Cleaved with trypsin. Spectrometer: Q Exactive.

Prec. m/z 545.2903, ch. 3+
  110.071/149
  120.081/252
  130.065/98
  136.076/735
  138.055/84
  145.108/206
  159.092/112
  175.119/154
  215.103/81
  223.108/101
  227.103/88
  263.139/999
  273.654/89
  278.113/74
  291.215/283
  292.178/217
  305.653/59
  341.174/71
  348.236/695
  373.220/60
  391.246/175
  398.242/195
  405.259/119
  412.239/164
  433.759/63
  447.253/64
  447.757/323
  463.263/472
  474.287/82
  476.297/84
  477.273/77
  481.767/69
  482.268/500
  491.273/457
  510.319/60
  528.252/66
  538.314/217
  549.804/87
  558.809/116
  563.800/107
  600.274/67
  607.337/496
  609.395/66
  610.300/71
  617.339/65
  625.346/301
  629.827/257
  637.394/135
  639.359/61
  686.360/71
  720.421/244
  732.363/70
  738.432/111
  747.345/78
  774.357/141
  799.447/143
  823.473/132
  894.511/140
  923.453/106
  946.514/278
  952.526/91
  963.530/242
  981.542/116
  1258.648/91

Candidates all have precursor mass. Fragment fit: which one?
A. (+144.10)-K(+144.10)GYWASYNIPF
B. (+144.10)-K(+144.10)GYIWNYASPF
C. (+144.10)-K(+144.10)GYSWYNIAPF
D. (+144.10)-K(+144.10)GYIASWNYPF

The answer is (+144.10)-K(+144.10)GYWASYNIPF, option A. Matching b and y ions: 10 for A, 4 for B, 4 for C and 3 for D.

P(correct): 0.98
Labelled peaks: Imm-F (120.08); Imm-Y (136.08); intact tag (145.11); Imm-W (159.09); y2 (263.14); internal-YN (278.11); b4 2+ (412.24); b5 2+ (447.76); b6-H2O 2+ (482.27); b6 2+ (491.27); b7-H2O 2+ (563.80); a3 (609.40); b8 2+ (629.83); b3 (637.39); b4 (823.47); b5 (894.51); b6-H2O (963.53); b6 (981.54); b8 (1258.65)